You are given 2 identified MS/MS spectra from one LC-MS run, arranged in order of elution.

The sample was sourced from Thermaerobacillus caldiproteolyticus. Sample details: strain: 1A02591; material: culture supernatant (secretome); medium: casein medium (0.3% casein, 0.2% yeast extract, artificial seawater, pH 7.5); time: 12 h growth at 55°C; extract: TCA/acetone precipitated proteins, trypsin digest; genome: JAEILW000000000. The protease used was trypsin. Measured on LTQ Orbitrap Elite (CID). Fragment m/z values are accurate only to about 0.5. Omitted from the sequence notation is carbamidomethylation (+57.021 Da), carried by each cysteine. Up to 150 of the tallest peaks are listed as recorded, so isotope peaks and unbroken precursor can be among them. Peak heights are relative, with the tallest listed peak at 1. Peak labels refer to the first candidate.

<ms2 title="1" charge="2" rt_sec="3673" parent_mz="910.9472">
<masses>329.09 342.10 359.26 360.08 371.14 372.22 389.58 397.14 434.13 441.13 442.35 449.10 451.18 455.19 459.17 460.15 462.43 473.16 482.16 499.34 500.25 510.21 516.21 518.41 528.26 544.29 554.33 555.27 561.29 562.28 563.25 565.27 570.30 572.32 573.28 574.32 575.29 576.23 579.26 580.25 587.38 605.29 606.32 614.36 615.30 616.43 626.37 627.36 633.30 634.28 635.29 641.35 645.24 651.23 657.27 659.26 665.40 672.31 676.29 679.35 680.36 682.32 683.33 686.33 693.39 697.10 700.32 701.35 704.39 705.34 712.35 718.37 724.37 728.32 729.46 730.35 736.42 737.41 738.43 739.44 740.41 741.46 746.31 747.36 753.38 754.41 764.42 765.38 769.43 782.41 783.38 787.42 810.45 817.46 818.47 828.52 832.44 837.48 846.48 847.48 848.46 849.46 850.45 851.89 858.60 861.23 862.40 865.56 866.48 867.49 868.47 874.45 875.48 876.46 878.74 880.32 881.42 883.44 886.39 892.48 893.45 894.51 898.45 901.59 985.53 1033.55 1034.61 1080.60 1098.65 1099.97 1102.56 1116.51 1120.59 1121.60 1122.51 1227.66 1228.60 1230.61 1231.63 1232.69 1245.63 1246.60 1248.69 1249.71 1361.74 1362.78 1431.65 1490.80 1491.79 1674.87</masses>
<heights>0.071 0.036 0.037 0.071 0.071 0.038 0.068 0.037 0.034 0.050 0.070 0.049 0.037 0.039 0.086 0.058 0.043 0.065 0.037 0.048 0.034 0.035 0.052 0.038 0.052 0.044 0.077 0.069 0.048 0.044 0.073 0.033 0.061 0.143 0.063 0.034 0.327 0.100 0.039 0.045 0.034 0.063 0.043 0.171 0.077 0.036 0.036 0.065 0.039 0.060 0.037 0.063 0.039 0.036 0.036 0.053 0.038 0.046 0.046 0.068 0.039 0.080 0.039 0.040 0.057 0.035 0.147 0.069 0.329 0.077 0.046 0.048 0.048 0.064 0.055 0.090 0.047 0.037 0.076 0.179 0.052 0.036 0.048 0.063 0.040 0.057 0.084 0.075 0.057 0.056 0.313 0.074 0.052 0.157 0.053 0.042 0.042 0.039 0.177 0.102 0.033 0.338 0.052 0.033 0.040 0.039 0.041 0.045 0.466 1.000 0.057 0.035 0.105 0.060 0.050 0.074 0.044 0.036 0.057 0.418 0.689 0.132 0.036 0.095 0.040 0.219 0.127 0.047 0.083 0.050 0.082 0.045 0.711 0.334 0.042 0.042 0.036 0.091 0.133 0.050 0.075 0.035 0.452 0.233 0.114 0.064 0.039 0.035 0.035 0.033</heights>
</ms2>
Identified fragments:
y4: 518.41
y5: 575.29
y6: 704.39
y7: 817.46
y9: 1033.55
y10: 1120.59
y11: 1248.69
y12: 1361.74
y13: 1490.80
b4: 459.17
b5: 572.32
b6: 700.32
b7: 787.42
b10: 1116.51
b11: 1245.63
b13: 1431.65
y6-H2O: 686.33
y10-H2O: 1102.56
y11-H2O: 1230.61
y11-NH3: 1231.63
b5-H2O: 554.33
b6-H2O: 682.32
b7-H2O: 769.43
b8-H2O: 898.45
b9-H2O: 985.53
b10-H2O: 1098.65
b11-H2O: 1227.66
a5: 544.29
p-H2O++: 901.59
b5 isotope: 573.28
y5 isotope: 576.23
b6 isotope: 701.35
y6 isotope: 705.34
y7 isotope: 818.47
y9 isotope: 1034.61
y10 isotope: 1121.60
y11-NH3 isotope: 1232.69
b11 isotope: 1246.60
y11 isotope: 1249.71
y12 isotope: 1362.78
y13 isotope: 1491.79
Call: VTEEIQSESIEGEELK selected as M+1
Assignment confidence: almost certain, 99%
Other contenders: none
Monoisotopic mass: 1818.8735 Da | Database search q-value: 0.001 | Protein's organism: Thermaerobacillus caldiproteolyticus | Precursor neutral mass: 1819.880 Da (M+1 peak)

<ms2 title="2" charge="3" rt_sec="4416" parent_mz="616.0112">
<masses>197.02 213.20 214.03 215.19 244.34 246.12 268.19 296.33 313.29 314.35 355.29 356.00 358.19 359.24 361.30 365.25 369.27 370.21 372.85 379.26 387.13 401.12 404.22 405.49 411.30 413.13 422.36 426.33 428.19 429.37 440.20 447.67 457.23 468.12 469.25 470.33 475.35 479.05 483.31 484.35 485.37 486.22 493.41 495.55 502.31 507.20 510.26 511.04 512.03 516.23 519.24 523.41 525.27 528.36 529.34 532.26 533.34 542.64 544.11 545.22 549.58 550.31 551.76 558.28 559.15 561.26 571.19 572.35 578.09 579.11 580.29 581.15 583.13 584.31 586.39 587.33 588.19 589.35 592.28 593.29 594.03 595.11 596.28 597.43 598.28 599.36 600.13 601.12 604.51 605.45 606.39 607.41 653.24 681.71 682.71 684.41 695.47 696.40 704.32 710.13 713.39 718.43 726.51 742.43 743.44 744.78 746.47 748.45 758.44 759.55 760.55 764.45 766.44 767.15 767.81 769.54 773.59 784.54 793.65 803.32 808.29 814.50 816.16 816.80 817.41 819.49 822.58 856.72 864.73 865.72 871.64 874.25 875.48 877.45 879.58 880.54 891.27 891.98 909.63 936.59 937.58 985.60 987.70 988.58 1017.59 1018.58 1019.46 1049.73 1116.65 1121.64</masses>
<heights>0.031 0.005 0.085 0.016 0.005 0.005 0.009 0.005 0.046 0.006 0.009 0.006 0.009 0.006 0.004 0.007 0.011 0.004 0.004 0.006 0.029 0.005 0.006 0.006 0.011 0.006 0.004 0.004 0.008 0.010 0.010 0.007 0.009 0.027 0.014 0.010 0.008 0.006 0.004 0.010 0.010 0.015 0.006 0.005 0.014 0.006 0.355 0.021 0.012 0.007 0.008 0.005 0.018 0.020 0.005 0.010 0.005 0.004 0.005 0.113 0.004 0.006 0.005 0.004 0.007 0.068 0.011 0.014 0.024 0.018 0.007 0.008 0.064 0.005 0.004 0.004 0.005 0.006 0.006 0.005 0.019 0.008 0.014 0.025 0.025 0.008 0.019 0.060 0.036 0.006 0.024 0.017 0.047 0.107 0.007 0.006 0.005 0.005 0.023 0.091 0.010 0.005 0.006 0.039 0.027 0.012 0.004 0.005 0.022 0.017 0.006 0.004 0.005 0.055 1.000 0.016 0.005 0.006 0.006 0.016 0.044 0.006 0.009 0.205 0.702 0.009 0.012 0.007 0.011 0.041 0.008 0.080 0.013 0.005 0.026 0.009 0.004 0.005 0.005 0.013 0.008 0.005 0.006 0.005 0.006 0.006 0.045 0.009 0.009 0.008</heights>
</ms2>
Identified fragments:
y8: 742.43
y9: 879.58
y14++: 653.24
y15++: 681.71
y16++: 710.13
y17++: 767.81
y18++: 817.41
y18+++: 545.22
y19++: 874.25
y19+++: 583.13
b2: 214.03
b3: 313.29
y17-H2O++: 758.44
b2-NH3: 197.02
y9 isotope: 880.54
Call: VNVN(+0.98)GGAIALGHPLGATGVK
Assignment confidence: highly likely, 85%
Other contenders: none
Monoisotopic mass: 1845.0108 Da | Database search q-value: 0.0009 | Protein's organism: Thermaerobacillus caldiproteolyticus | Precursor neutral mass: 1845.012 Da